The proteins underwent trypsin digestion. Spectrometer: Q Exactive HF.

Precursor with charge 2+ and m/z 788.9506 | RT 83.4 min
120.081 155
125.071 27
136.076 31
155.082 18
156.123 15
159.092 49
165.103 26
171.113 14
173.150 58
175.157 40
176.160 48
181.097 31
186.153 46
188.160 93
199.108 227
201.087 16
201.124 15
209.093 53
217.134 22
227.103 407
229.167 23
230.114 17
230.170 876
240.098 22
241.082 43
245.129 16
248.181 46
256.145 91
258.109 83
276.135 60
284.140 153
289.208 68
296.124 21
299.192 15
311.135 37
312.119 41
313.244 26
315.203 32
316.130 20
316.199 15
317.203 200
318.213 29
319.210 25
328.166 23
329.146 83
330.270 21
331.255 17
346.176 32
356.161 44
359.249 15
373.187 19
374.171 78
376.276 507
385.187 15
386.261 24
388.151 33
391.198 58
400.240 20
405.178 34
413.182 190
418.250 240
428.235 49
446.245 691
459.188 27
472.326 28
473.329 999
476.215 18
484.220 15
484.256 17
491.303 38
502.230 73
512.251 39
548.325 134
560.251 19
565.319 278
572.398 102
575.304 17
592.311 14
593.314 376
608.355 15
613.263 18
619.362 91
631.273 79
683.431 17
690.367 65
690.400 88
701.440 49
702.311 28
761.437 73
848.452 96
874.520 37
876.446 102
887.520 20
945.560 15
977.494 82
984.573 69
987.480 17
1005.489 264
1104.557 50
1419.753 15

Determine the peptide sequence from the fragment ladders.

The 2+ precursor ion, m/z 788.9506, has neutral mass 1575.887 Da.

Start at 19.018 (water plus a proton) and follow the y series from the C-terminus:
y1 376.276: +357.258 = K(+229.16)
y2 473.329: +97.053 = P
y3 572.398: +99.069 = V
y4 701.440: +129.042 = E
y5 887.520: +186.080 = W
y6 984.573: +97.053 = P
MH+ minus the last y ion: 592.32 = a gap (residues unknown)

b ladder, starting at 1.007 for a proton, read from the N-terminus:
b1 317.203: +316.196 = S with the terminal +229.16
b2 446.245: +129.042 = E
b3 593.314: +147.069 = F
b4 690.367: +97.053 = P
b5 876.446: +186.079 = W
b6 1005.489: +129.043 = E
b7 1104.557: +99.068 = V
Delta mass, final b ion to full peptide (MH+ minus water): 454.33 = a gap (could be K(+229.16) + P, in either order)

The matched peptide is [+229.1629]-SEFPWEVPK[+229.1629], calculated mass 1575.870 Da.

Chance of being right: 90%
Peak annotations:
ion	m/z
y(2)	473.329
cleaved tag	230.170
b(2)	446.245
y(1)	376.276
b(3)	593.314
a(3)	565.319
b(6)	1005.489
a(2)	418.250
b(1)	317.203
int(PWE)	413.182
immonium F	120.081
int(PW)	284.140
y(3)	572.398
b(5)	876.446
a(5)	848.452
int(PW-CO)	256.145
a(6)	977.494
int(EFP)	374.171
y(6)	984.573
a(1)	289.208
b(4)	690.367
b(7)	1104.557
b(2)-H2O	428.235
y(4)	701.440
immonium W	159.092
int(EFP-H2O)	356.161
int(PWEV)	512.251
int(FP-CO)	217.134
y(5)	887.520
int(WE)	316.130
int(EFPW)	560.251
b(6)-H2O	987.480
b(3)-H2O	575.304
y(4)-H2O	683.431
int(FP)	245.129
y(1)-NH3	359.249